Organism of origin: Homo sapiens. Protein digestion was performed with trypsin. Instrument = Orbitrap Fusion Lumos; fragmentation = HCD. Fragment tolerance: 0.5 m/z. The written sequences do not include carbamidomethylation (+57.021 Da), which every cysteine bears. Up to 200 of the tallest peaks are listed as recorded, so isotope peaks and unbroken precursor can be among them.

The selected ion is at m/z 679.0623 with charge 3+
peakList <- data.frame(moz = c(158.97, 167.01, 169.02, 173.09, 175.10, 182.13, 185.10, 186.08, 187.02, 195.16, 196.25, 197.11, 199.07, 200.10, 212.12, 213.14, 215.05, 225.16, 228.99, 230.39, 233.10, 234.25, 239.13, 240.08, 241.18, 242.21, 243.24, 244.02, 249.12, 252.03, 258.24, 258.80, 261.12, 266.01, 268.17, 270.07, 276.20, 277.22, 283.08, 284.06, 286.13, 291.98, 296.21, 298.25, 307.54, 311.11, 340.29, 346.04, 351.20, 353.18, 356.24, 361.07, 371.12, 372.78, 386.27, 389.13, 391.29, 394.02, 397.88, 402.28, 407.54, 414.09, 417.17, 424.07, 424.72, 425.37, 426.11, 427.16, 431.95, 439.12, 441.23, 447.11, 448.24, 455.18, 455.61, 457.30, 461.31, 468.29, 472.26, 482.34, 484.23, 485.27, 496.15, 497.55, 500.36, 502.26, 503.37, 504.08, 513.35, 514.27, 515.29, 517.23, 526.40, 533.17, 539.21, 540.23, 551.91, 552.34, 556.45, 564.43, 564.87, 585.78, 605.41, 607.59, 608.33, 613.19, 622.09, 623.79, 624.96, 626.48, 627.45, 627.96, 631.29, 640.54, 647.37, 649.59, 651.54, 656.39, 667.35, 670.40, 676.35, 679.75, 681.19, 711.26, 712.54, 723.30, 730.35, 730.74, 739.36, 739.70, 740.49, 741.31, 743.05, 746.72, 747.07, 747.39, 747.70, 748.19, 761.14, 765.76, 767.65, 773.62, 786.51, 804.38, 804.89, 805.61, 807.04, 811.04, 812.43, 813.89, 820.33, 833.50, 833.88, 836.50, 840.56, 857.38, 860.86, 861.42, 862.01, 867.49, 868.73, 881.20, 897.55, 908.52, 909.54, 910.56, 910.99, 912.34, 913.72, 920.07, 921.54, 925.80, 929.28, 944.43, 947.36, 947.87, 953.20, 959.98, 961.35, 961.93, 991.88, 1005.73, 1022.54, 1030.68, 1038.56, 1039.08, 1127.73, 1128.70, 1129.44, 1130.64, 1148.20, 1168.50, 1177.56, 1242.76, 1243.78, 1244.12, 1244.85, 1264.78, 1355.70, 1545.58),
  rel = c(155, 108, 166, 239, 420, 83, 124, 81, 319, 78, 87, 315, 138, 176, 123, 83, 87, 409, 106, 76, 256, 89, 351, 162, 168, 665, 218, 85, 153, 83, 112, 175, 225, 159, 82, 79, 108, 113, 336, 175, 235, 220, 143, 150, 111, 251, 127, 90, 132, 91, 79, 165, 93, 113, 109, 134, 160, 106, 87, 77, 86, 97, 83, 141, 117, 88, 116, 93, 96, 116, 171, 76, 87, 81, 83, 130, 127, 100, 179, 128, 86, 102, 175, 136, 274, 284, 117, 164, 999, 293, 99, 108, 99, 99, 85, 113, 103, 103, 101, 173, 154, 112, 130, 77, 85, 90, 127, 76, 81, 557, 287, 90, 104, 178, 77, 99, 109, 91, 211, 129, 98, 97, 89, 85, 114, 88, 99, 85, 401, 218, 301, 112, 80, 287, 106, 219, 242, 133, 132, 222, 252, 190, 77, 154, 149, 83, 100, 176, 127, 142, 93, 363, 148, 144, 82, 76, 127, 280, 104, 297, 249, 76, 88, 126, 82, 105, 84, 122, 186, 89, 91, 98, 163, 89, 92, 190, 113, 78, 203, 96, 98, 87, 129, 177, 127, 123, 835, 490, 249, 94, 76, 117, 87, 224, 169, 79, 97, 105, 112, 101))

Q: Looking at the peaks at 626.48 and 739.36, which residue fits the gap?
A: For a gap of 112.88, the match is leucine or isoleucine (L/I), with residue mass 113.08.

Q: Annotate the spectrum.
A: 175.10: y1, 225.16: b2-NH3, 242.21: b2, 500.36: b4-NH3, 513.35: y4, 514.27: y4 iso1, 564.43: y9²⁺, 622.09: y10²⁺, 626.48: y5, 627.45: y5 iso1, 739.36: y6, 833.50: y13²⁺, 897.55: y14²⁺, 908.52: b7, 909.54: b7 iso1, 1030.68: y8, 1127.73: y9, 1128.70: y9 iso1, 1242.76: y10, 1243.78: y10 iso1

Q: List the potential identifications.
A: LQKFYIDPYKLLPLQR - 0.99

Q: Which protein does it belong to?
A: H/ACA ribonucleoprotein complex subunit 1 (GAR1, Q9NY12), residues 141 to 156.